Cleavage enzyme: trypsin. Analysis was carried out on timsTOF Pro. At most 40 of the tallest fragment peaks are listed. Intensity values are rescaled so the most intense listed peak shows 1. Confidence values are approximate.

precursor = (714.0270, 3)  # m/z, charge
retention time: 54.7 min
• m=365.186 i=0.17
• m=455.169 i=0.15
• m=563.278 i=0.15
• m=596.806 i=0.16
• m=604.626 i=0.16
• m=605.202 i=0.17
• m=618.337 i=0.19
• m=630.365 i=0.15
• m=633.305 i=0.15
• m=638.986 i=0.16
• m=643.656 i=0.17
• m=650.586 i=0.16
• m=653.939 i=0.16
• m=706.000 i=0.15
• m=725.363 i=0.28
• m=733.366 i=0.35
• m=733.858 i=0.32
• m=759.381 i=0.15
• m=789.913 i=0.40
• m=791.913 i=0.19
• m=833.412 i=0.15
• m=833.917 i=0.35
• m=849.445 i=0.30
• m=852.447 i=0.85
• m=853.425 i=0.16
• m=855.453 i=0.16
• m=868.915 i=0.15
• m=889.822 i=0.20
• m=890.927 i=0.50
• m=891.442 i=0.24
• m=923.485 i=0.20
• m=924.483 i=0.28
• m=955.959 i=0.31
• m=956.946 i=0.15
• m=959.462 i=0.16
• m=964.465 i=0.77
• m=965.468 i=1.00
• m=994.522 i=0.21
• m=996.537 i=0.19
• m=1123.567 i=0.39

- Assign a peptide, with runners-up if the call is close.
  IVFDSIDNLEAAPHDIGSVK (99%)

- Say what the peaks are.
  * 618.337 = y6
* 733.366 = y14 2+
* 789.913 = y15 2+
* 833.412 = y16 2+
* 852.447 = y8
* 890.927 = y17 2+
* 923.485 = y9
* 955.959 = y18-NH3 2+
* 964.465 = y18 2+
* 994.522 = y10
* 1123.567 = y11

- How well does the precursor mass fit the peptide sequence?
  The mass error is -12.0 ppm, as the calculated m/z is 714.0355.

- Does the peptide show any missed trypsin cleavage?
  No site was missed.